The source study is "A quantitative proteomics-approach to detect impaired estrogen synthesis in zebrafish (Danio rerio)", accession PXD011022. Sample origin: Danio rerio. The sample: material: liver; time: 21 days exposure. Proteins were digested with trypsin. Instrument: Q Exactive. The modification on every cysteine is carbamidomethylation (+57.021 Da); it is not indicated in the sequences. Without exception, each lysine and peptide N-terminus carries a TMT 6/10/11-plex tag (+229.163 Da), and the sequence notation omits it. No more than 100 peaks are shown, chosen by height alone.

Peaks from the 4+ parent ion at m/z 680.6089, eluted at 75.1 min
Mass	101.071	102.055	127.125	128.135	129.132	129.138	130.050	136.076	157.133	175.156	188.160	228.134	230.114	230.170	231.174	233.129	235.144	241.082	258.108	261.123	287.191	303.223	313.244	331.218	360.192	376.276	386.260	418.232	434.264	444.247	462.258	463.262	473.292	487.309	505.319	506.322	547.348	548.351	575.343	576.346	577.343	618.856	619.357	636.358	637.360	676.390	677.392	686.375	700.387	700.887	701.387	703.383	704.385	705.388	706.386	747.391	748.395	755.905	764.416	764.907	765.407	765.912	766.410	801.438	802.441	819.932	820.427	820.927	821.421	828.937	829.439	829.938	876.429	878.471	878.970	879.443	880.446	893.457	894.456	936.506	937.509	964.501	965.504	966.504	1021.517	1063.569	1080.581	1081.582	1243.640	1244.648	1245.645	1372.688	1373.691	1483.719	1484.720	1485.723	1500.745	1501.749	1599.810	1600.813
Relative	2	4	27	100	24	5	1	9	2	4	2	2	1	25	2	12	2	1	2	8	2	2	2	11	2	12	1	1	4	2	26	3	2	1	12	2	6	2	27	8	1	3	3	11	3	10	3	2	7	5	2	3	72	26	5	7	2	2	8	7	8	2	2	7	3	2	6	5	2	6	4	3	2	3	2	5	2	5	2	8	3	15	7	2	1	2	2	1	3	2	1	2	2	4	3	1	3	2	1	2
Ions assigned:
- 376.276: y1
- 505.319: y2
- 636.358: y3
- 764.416: y4
- 879.443: y5
- 618.856: y6^2+
- 700.387: y7^2+
- 764.907: y8^2+
- 828.937: y9^2+
- 878.471: y10^2+
- 331.218: b1
- 462.258: b2
- 575.343: b3
- 704.385: b4
- 801.438: b5
- 964.501: b6
- 1063.569: b7
- 487.309: y2-H2O
- 747.391: y4-NH3
- 755.905: y8-H2O^2+
- 819.932: y9-H2O^2+
- 820.427: y9-NH3^2+
- 444.247: b2-H2O
- 686.375: b4-H2O
- 303.223: a1
- 434.264: a2
- 547.348: a3
- 676.390: a4
- 936.506: a6
- 228.134: int VQ
- 230.114: int QE-CO
- 233.129: int PY-CO
- 258.108: int QE
- 261.123: int PY
- 360.192: int PYV
- 473.292: int KD
- 101.071: Q immonium
- 102.055: E immonium
- 136.076: Y immonium
- 230.170: tag ion
- 127.125: reporter ion
- 128.135: reporter ion
- 129.132: reporter ion
- 129.138: reporter ion
- 231.174: tag ion iso1
- 463.262: b2 iso1
- 506.322: y2 iso1
- 548.351: a3 iso1
- 576.346: b3 iso1
- 619.357: y6^2+ iso1
- 637.360: y3 iso1
- 677.392: a4 iso1
- 700.887: y7^2+ iso1
- 701.387: y7^2+ iso2
- 705.388: b4 iso1
- 706.386: b4 iso2
- 748.395: y4-NH3 iso1
- 765.407: y8^2+ iso1
- 765.912: y8^2+ iso2
- 766.410: y8^2+ iso3
- 802.441: b5 iso1
- 820.927: y9-NH3^2+ iso1
- 821.421: y9-NH3^2+ iso2
- 829.439: y9^2+ iso1
- 829.938: y9^2+ iso2
- 878.970: y10^2+ iso1
- 880.446: y5 iso1
- 937.509: a6 iso1
- 965.504: b6 iso1
- 966.504: b6 iso2
Peptide call: TMLEPYVQEYKDQMEK, probability 99%
Modified residues: only the fixed ones; Formula: C113[13C]12H198N23[15N]3O36S2; Monoisotopic mass: 2718.4217 Da; Backbone bonds with an ion: 15 of 15; Measured neutral mass: 2718.406 Da